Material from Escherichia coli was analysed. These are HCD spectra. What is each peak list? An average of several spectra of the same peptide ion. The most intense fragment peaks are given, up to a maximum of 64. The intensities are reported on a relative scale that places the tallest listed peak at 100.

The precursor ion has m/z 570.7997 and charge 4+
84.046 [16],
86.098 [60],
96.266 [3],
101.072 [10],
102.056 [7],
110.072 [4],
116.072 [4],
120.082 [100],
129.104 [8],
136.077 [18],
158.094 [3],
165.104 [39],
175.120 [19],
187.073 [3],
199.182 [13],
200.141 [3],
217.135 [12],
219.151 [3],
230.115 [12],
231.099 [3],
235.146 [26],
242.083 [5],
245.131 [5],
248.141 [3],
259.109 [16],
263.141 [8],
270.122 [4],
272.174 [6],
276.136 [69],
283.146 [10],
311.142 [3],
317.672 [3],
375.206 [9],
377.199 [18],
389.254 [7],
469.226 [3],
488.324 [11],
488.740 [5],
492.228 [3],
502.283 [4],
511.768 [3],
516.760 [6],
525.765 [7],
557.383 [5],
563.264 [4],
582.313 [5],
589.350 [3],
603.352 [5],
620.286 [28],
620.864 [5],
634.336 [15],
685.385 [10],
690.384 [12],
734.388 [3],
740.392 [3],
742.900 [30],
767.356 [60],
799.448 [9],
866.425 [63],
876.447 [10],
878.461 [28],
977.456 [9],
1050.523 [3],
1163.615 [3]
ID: YFPHHPASLILQGESDVTLR
Posterior probability: 99%
Modifications: none
Elemental formula: C104H158N28O30
Calculated mass: 2279.1699 Da
Bonds covered: 10 of 19
Assigned peaks: 120.08 [imm(F)]; 86.10 [imm(L/I)]; 175.12 [y1]; 136.08 [imm(Y)]; 84.05 [imm(E-H2O)]; 690.38 [y6]; 488.32 [y4]; 283.15 [a2]; 101.07 [imm(Q)]; 876.45 [y8]; 389.25 [y3]; 102.06 [imm(E)]; 525.77 [b9^2+]; 516.76 [b9-H2O^2+]; 603.35 [y5]; 582.31 [b10^2+]; 110.07 [imm(H)]; 469.23 [b8^2+]; 1050.52 [b9]; 311.14 [b2]; 1163.62 [b10]; 158.09 [y1-NH3]